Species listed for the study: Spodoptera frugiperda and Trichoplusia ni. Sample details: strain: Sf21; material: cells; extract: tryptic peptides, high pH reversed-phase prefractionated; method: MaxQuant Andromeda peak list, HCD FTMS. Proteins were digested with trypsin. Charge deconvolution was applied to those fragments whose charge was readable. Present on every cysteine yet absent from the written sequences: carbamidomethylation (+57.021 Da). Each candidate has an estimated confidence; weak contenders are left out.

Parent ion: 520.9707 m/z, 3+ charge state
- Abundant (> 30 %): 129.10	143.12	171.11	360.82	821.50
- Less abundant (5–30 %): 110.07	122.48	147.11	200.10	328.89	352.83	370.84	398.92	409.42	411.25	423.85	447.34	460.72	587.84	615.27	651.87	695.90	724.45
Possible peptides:
#1 VAAQQNKPPGRPAVK - 90%
Chemical formula: C68H117N23O19 | Mass error: +0.4 ppm | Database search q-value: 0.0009 | Protein's organism: Spodoptera frugiperda | Precursor neutral mass: 1559.890 Da
Matched peaks: 147.11 y1, 724.45 y7, 821.50 y8, 411.25 y8++, 695.90 y13++, 171.11 b2, 129.10 y1-H2O, 587.84 y11-NH3++, 651.87 y12-NH3++, 143.12 a2, 200.10 internal AQ